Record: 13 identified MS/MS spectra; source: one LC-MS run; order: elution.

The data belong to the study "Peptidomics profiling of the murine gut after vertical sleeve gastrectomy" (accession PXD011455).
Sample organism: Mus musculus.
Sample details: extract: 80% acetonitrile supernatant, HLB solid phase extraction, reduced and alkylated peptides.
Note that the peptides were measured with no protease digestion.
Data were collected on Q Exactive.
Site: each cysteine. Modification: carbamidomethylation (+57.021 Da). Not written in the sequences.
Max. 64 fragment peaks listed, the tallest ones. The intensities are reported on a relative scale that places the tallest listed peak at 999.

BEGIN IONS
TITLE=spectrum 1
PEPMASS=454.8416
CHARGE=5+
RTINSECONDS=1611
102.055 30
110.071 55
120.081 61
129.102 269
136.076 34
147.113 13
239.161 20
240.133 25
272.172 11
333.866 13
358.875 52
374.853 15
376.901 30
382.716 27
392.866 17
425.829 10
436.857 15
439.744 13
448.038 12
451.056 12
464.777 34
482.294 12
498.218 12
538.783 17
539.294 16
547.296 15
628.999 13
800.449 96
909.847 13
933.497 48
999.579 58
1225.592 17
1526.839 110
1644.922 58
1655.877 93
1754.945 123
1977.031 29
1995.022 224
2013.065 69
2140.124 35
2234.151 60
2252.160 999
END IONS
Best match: EKEEVEFRSHAKFAGPRPR (prob. 0.90)
Mods: none | Calculated mass: 2269.1716 Da | Residues whose order the peaks leave open: E1-K2, F7-H10, F13-R17, P18-R19
Explained peaks:
- a1, 102.055
- imm(H), 110.071
- imm(F), 120.081
- b2-H2O, 240.133
- y2, 272.172
- y9^3, 333.866
- y8^2, 464.777
- b4-H2O, 498.218
- y7, 800.449
- y16-H2O^2, 933.497
- y9, 999.579
- y13, 1526.839
- y14, 1655.877
- y15, 1754.945
- y17-H2O, 1995.022
- y17, 2013.065

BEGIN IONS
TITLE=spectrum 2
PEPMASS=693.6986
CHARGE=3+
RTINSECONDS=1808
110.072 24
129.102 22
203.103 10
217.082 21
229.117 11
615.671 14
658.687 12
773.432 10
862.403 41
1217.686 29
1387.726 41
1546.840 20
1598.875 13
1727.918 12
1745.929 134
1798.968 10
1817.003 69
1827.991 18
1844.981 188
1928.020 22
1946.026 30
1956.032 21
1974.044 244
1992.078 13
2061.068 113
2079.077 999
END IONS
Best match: VRAQYEDIARKSKAEVES (prob. 0.90)
Mods: none | Calculated mass: 2078.0756 Da | Residues whose order the peaks leave open: V1-D7, I8-K13, A14-E15
Explained peaks:
- y2-H2O, 217.082
- b13^2, 773.432
- b7, 862.403
- y11, 1217.686
- b14-H2O, 1598.875
- b15-H2O, 1727.918
- b15, 1745.929
- a16, 1817.003
- b16-NH3, 1827.991
- b16, 1844.981
- b17-H2O, 1956.032
- b17, 1974.044
- prec, 2079.077

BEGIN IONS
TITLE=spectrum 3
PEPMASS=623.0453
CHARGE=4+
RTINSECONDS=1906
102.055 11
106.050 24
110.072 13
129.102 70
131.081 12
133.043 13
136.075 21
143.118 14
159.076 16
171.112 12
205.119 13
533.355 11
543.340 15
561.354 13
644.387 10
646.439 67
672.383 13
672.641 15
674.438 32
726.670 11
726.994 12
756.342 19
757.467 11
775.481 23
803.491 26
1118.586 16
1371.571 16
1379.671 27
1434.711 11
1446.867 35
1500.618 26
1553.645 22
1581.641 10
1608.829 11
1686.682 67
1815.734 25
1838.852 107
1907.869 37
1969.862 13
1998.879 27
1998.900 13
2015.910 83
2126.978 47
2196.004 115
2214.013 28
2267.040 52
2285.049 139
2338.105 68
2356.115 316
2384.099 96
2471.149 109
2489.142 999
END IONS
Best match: YRKLLEGEECRMSGECKSAVS (prob. 0.99)
Mods: only the fixed ones | Calculated mass: 2488.1509 Da | Residues whose order the peaks leave open: Y1-L4, G7-E8, C10-R11, M12-E15
Explained peaks:
- imm(E), 102.055
- y1, 106.050
- imm(C(cam)), 133.043
- imm(Y), 136.075
- y2, 205.119
- a4, 533.355
- b4-H2O, 543.340
- b4, 561.354
- a5, 646.439
- b5, 674.438
- a6, 775.481
- b6, 803.491
- b9, 1118.586
- y12, 1371.571
- b11, 1434.711
- y13, 1500.618
- y15, 1686.682
- y16, 1815.734
- b15, 1838.852
- b16, 1998.879
- b17, 2126.978
- b18-H2O, 2196.004
- b18, 2214.013
- b19-H2O, 2267.040
- b19, 2285.049
- a20, 2356.115
- b20, 2384.099

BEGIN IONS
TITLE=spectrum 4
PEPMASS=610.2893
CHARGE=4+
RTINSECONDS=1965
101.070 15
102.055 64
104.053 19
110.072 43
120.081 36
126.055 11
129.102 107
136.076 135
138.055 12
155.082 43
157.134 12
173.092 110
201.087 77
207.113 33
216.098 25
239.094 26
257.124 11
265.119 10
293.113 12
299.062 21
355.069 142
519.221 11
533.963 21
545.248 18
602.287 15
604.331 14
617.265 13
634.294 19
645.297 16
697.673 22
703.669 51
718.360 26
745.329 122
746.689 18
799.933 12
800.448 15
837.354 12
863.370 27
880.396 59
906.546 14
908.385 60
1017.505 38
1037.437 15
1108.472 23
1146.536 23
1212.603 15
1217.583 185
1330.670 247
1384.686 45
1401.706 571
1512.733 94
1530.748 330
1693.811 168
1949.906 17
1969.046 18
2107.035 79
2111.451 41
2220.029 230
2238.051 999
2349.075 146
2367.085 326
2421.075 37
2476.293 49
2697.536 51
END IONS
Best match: AEMREQYEALAEKNRRDAEE (prob. 0.99)
Mods: none | Calculated mass: 2437.1292 Da | Residues whose order the peaks leave open: M3-E5, A11-E12, K13-D17, A18-E20
Explained peaks:
- imm(Q), 101.070
- imm(E), 102.055
- imm(M), 104.053
- imm(Y), 136.076
- a2, 173.092
- b2, 201.087
- int. YE-CO, 265.119
- int. YE, 293.113
- b8^2, 519.221
- int. MREQ, 545.248
- b5, 617.265
- b17^3, 697.673
- b6, 745.329
- y18^3, 746.689
- a7, 880.396
- b7, 908.385
- y8, 1017.505
- b8, 1037.437
- b9, 1108.472
- y10, 1217.583
- y11, 1330.670
- y12-NH3, 1384.686
- y12, 1401.706
- y13-H2O, 1512.733
- y13, 1530.748
- y14, 1693.811
- y18-H2O, 2220.029
- y18, 2238.051
- y19-H2O, 2349.075
- y19, 2367.085

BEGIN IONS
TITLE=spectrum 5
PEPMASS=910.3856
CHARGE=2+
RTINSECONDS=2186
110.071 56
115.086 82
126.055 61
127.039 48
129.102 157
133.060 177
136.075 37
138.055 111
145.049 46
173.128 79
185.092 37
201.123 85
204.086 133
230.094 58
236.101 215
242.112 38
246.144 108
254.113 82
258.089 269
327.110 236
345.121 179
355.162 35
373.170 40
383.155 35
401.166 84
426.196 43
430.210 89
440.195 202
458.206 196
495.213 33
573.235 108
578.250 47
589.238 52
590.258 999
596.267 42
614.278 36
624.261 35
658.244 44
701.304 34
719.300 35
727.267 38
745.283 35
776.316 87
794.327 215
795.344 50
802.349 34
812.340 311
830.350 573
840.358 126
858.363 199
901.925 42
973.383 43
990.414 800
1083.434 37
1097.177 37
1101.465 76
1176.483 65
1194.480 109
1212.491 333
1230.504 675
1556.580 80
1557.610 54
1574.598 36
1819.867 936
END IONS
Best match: GPSPSSTSEPSSEPCSIN (prob. 0.99)
Mods: only the fixed ones | Calculated mass: 1818.7578 Da | Residues whose order the peaks leave open: G1-S3, P4-S5, S6-T7, P10-S12, P14-S16
Explained peaks:
- y1, 133.060
- int. SI-CO, 173.128
- int. PS, 185.092
- int. SI, 201.123
- int. PC-CO, 230.094
- b3, 242.112
- y2, 246.144
- int. PC, 258.089
- int. PCS-H2O, 327.110
- int. PCS, 345.121
- int. PSST, 373.170
- int. SEPS, 401.166
- b5, 426.196
- int. PCSI, 458.206
- b6-H2O, 495.213
- y5-NH3, 573.235
- y5, 590.258
- b7-H2O, 596.267
- b7, 614.278
- int. PSSEPC, 658.244
- b8, 701.304
- y6, 719.300
- a9, 802.349
- b9-H2O, 812.340
- b9, 830.350
- y9-NH3, 973.383
- y9, 990.414
- b12, 1101.465
- b13-H2O, 1212.491
- b13, 1230.504

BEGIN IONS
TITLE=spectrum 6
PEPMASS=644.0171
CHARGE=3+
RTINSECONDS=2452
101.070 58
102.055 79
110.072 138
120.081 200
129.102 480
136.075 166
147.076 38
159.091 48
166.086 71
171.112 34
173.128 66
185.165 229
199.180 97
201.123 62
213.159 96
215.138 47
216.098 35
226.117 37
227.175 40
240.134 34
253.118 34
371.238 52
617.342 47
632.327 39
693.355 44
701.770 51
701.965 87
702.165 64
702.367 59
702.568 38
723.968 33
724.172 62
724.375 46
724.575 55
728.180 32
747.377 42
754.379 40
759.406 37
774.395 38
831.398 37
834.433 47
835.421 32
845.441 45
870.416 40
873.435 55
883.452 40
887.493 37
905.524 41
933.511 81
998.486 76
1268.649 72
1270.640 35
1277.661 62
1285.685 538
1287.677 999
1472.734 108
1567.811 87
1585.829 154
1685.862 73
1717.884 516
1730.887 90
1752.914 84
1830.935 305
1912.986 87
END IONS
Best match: VLSGEDKSNIKAAWGKIGG (prob. 0.90)
Mods: none | Calculated mass: 1929.0320 Da | Residues whose order the peaks leave open: S3-I10, W14-G19
Explained peaks:
- imm(E), 102.055
- imm(W), 159.091
- a2, 185.165
- b2, 213.159
- y6, 617.342
- y8, 759.406
- b16-NH3^2, 834.433
- y9, 887.493
- y17, 1717.884
- y18, 1830.935

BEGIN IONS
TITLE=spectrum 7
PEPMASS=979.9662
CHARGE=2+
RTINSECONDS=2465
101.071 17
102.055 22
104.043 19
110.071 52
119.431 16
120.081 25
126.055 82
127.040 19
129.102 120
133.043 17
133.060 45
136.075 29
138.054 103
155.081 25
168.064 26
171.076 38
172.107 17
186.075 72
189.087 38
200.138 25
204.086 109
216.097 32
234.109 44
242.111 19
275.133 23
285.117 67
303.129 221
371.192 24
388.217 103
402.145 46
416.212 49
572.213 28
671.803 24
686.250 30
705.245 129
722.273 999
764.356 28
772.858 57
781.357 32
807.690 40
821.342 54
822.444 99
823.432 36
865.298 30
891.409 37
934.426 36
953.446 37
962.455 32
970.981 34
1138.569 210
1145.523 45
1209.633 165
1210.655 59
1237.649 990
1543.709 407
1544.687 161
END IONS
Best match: STNIPGPDRTVVPGSCSTN (prob. 0.90)
Mods: only the fixed ones | Calculated mass: 1957.9164 Da | Residues whose order the peaks leave open: S1-T2, P5-V11, P13-S17
Explained peaks:
- imm(C(cam)), 133.043
- y1, 133.060
- int. PG, 155.081
- b2-H2O, 171.076
- b2, 189.087
- y2-H2O, 216.097
- y2, 234.109
- int. PGS, 242.111
- a3, 275.133
- b3-H2O, 285.117
- b3, 303.129
- a4, 388.217
- int. PGSC, 402.145
- b4, 416.212
- y7-NH3, 705.245
- y7, 722.273
- b8-H2O, 764.356
- y8, 821.342
- b12, 1237.649
- y15, 1543.709

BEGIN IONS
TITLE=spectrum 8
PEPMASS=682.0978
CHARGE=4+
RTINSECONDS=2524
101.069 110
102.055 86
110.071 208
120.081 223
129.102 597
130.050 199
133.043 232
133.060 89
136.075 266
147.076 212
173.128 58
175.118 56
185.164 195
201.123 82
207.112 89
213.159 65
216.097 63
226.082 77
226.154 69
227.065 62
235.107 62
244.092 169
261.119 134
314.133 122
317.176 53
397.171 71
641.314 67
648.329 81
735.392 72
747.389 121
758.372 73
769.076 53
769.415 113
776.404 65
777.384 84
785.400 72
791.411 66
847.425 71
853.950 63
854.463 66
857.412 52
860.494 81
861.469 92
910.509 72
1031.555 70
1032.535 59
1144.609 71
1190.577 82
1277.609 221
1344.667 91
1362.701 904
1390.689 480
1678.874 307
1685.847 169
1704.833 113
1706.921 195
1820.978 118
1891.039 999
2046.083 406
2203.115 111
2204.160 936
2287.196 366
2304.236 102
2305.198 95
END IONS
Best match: LVKEYNIPKENIQHLAPTDTCNQ (prob. 0.90)
Mods: only the fixed ones | Calculated mass: 2724.3541 Da | Residues whose order the peaks leave open: L1-V2, K3-I7, P8-H14, P17-D19
Explained peaks:
- imm(Q), 101.069
- imm(E), 102.055
- imm(H), 110.071
- y1-NH3, 130.050
- imm(C(cam)), 133.043
- imm(Y), 136.075
- y1, 147.076
- a2, 185.164
- b2, 213.159
- int. PK, 226.154
- y2-NH3, 244.092
- y2, 261.119
- int. PTD, 314.133
- b19^3, 735.392
- b20^3, 769.076
- b20^3 13C, 769.415
- b7, 860.494
- b15^2, 910.509
- b20-NH3^2, 1144.609
- b14, 1706.921
- b16, 1891.039
- b19, 2204.160
- b20-H2O, 2287.196
- b20, 2305.198

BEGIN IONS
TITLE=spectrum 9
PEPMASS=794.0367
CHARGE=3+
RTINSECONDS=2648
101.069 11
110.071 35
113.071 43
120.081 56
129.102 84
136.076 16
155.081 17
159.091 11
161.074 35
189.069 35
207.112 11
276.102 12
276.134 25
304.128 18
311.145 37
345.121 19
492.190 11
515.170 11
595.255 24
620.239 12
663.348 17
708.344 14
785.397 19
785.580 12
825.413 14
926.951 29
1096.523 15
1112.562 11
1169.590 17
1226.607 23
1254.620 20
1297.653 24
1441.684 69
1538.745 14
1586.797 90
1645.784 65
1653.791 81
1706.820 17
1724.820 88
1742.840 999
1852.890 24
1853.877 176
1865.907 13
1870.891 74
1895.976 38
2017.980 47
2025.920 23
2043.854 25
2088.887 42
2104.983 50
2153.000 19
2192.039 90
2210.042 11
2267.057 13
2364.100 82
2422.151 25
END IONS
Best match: GMSSFQPGFGSAGGSNTFSRTTKA (prob. 0.90)
Mods: none | Calculated mass: 2379.0914 Da | Residues whose order the peaks leave open: G1-M2, G8-F9, G10-S11, S15-A24
Explained peaks:
- imm(F), 120.081
- int. PG, 155.081
- a2, 161.074
- b2, 189.069
- b3, 276.102
- int. FQ, 276.134
- b4-H2O, 345.121
- b5-H2O, 492.190
- b6-H2O, 620.239
- y19-H2O^2, 926.951
- y22^2, 1096.523
- y10, 1112.562
- y11, 1169.590
- y12, 1226.607
- y13, 1297.653
- y15, 1441.684
- y17, 1645.784
- y18-H2O, 1724.820
- y18, 1742.840
- y19-H2O, 1852.890
- y19-NH3, 1853.877
- y19, 1870.891
- y20, 2017.980
- y21, 2104.983
- y22, 2192.039

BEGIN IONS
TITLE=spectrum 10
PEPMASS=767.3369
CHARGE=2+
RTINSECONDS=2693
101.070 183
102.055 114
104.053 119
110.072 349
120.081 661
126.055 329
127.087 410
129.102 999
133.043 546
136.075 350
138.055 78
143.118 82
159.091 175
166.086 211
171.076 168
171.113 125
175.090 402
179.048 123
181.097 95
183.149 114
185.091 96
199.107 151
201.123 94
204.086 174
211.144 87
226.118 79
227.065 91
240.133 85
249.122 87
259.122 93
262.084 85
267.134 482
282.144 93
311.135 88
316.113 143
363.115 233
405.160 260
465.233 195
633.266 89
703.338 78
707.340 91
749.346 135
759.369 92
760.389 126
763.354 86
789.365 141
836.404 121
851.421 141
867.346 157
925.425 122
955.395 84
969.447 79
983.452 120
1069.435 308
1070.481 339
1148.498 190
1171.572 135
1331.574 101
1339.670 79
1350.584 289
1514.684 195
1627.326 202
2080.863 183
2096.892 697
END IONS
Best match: AMCTSFKENPTTF (prob. 0.99)
Mods: only the fixed ones | Calculated mass: 1532.6640 Da | Residues whose order the peaks leave open: A1-M2, T4-F6, K7-E8, P10-T11
Explained peaks:
- imm(E), 102.055
- imm(M), 104.053
- imm(F), 120.081
- imm(C(cam)), 133.043
- y1, 166.086
- a2, 175.090
- y2-H2O, 249.122
- y2, 267.134
- b3, 363.115
- y4, 465.233
- y7, 836.404
- b8, 955.395
- b9, 1069.435
- b10-H2O, 1148.498
- y10, 1171.572
- y11, 1331.574
- b12-H2O, 1350.584

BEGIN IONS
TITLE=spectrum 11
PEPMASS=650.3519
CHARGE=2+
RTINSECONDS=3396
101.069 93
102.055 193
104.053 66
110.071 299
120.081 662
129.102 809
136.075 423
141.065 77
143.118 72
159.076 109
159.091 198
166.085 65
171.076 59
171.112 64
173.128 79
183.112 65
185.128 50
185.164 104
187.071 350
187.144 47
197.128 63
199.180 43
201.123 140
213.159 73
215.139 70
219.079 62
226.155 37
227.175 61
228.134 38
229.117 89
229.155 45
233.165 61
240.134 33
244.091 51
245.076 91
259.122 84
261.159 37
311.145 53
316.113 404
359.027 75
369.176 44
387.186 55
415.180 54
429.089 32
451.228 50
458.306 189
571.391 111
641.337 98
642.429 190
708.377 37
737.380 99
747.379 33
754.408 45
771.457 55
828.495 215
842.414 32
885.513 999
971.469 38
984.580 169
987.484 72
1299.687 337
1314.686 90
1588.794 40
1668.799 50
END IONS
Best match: ADEVGGEALGRLL (prob. 0.99)
Mods: none | Calculated mass: 1298.6830 Da | Residues whose order the peaks leave open: A1-D2, G6-E7, G10-L13
Explained peaks:
- imm(E), 102.055
- a2, 159.076
- b2, 187.071
- y2-H2O, 227.175
- int. GGE, 244.091
- b3, 316.113
- a4, 387.186
- b4, 415.180
- y4, 458.306
- y5, 571.391
- prec-H2O^2, 641.337
- y6, 642.429
- y8, 828.495
- y9, 885.513
- y10, 984.580
- prec, 1299.687

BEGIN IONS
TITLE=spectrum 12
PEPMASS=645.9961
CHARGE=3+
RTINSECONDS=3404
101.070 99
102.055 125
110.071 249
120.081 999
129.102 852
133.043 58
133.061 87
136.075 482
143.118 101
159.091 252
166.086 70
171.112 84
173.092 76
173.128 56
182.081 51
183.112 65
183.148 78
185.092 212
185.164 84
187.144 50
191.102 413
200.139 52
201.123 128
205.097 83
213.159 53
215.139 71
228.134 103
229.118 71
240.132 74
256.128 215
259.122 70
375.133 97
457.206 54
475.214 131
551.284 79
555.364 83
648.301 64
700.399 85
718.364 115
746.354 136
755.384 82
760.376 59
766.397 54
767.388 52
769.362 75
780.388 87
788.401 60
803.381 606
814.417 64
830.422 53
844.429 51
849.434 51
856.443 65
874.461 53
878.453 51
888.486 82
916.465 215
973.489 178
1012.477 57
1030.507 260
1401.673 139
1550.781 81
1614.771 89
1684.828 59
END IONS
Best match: RGSMGTGVGLGGFGGAGVGGITA (prob. 0.90)
Mods: none | Calculated mass: 1934.9632 Da | Residues whose order the peaks leave open: R1-V8, F13-I21, T22-A23
Explained peaks:
- imm(F), 120.081
- y2-H2O, 173.092
- y2, 191.102
- int. GLG, 228.134
- a8, 718.364
- b8, 746.354
- b9, 803.381
- b10, 916.465
- b11, 973.489
- b12, 1030.507
- b17-H2O, 1401.673
- b20-H2O, 1614.771

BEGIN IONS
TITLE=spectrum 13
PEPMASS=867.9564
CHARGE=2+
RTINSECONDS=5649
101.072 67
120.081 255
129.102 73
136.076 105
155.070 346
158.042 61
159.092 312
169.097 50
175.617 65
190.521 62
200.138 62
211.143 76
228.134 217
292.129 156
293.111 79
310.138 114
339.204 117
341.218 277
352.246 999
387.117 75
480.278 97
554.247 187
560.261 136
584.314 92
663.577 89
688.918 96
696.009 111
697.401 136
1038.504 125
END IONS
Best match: NLLWGLPLQFGWQY (prob. 0.90)
Mods: none | Calculated mass: 1733.8930 Da | Residues whose order the peaks leave open: N1-L2, W4-G5, P7-W12, Q13-Y14
Explained peaks:
- imm(Q), 101.072
- imm(F), 120.081
- imm(Y), 136.076
- imm(W), 159.092
- a2, 200.138
- b2, 228.134
- y2-H2O, 292.129
- y2-NH3, 293.111
- y2, 310.138
- int. PLQ, 339.204
- b3, 341.218
- b5, 584.314
- b6, 697.401
- y8, 1038.504